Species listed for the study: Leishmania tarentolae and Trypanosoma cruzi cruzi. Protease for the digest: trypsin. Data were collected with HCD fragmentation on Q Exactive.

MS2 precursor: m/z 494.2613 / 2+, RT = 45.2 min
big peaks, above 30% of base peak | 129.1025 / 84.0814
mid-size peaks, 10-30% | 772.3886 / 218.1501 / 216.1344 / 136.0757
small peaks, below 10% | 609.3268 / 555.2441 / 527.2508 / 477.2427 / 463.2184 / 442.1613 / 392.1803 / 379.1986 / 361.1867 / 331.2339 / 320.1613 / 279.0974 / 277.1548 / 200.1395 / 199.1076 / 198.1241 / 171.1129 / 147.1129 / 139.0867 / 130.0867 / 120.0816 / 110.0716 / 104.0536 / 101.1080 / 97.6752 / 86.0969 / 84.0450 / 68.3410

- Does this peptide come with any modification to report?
  Modifications to report: none.

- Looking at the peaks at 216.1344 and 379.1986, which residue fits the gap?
  Here the gap is 163.0642, a match for tyrosine (Y) with its residue mass of 163.0633.

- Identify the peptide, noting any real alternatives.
  SKYDYLAK - 0.99

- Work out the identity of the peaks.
  - y1-18, 129.10
- immonium K-17, 84.08
- y6, 772.39
- b2, 216.13
- immonium Y, 136.08
- y2, 218.15
- y1, 147.11
- y1-17, 130.09
- internal YDY, 442.16
- immonium L/I, 86.10
- y5, 609.33
- b2-18, 198.12
- y3, 331.23
- internal DYL, 392.18
- b2-17, 199.11
- b3, 379.20
- internal DYLA, 463.22
- y2-18, 200.14
- internal YDYL, 555.24
- b3-18, 361.19
- immonium K, 101.11

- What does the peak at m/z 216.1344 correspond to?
  That's b2 at m/z 216.1344, in other words the first 2 residues (SK), charge 1+.

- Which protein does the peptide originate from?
  Pentacotripeptide-repeat region of PRORP domain-containing protein (LtaPh_2017200, A0A640KET7, Leishmania tarentolae), residues 928 to 935.

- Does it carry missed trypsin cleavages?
  After K2; 1 in total.

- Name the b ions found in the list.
  b2 and b3.